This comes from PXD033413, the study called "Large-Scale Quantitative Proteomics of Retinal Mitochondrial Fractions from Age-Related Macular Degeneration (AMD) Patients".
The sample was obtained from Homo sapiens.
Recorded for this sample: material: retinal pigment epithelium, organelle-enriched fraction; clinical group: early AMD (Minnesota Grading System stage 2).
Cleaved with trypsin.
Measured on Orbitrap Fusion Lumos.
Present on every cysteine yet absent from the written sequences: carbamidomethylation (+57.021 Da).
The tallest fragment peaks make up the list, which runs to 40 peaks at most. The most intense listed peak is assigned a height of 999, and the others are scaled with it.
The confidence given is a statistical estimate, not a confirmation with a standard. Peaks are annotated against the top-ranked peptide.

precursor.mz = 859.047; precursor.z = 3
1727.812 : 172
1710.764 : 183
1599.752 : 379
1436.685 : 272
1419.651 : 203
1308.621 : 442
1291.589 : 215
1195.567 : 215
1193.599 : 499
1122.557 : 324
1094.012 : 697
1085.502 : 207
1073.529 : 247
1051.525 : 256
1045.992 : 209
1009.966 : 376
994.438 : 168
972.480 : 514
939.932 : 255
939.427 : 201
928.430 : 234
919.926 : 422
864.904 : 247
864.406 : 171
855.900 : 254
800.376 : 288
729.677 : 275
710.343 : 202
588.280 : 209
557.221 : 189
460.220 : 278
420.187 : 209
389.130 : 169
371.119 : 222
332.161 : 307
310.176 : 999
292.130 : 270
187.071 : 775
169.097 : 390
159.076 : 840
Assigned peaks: y2 +YK 310.176 | y5 +RED 710.343 | y8 +NNL 1051.525 | y9 +A 1122.557 | y10 +A 1193.599 | y11 +D 1308.621 | y12 +Q 1436.685 | y13 +Y 1599.752 | y13 2+ 800.376 | y14 +Q 1727.812 | y14 2+ 864.406 | y15 2+ +Q 928.430 | y16 2+ +Y 1009.966 | y18 2+ +PA 1094.012 | b2 +GE 187.071 | b4 +SD 389.130 | b6 +PA 557.221 | y11-NH3 1291.589 | y12-NH3 1419.651 | y14-NH3 1710.764 | y14-NH3 2+ 855.900 | y15-NH3 2+ 919.926 | y18-NH3 2+ 1085.502 | b4-H2O 371.119 | a2 159.076 | int PA 169.097 | int YQ 292.130 | int PAY 332.161 | int YQQ 420.187 | int PAYQ 460.220 | int PAYQQ 588.280 | y14 2+ iso1 864.904
Shortlist:
#1 GESDPAYQQYQDAANNLREDYK (99%)
PTMs: none
Share of listed intensity explained: 84%
Bonds covered: 13 of 21
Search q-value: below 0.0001
Residues the ladder does not order: G1-E2, S3-D4, P5-A6, N15-L17, R18-D20, Y21-K22